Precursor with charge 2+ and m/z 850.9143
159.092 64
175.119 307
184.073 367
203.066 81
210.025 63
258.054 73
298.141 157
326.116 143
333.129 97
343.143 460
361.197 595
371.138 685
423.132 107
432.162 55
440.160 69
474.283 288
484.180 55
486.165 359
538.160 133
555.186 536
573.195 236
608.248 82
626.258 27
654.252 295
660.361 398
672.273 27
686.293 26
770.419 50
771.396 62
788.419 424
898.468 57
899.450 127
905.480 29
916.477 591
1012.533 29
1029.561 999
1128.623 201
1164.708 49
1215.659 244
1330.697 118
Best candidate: C(cam)N(-nh3)LDSVLQQWIWR
Probability: 0.75
Close rivals: -
Peak annotations: immonium W (159.092); y1 (175.119); internal DS (203.066); b2 (258.054); a3 (343.143); y2 (361.197); b3 (371.138); y3 (474.283); b4 (486.165); b5-H2O (555.186); b5 (573.195); b6-H2O (654.252); y4 (660.361); y5-NH3 (771.396); y5 (788.419); y6-NH3 (899.450); y6 (916.477); y7-NH3 (1012.533); y7 (1029.561); y8 (1128.623); y9 (1215.659); y10 (1330.697)

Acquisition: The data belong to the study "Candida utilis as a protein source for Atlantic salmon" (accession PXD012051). Species of origin: Salmo salar. Protease used: trypsin. Source instrument: Q Exactive.